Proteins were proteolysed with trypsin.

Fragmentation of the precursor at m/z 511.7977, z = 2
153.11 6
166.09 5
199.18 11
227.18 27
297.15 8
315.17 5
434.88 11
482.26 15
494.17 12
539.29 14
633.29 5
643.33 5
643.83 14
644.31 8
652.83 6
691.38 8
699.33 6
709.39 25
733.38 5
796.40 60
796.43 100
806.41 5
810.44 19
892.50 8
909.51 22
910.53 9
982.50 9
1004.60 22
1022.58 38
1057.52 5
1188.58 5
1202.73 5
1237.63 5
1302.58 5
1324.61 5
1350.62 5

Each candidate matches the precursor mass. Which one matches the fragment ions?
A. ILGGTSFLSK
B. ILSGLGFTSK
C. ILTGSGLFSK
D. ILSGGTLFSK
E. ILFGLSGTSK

Option: B; peptide: ILSGLGFTSK. Totals of matched b and y ions: 3 for A, 6 for B, 3 for C, 4 for D and 3 for E.

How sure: very strong, 99%
Explained peaks:
- a2, 199.18
- b2, 227.18
- int(SGLG), 315.17
- y4, 482.26
- y5, 539.29
- y7-H2O, 691.38
- y7, 709.39
- y8, 796.43
- y9-NH3, 892.50
- y9, 909.51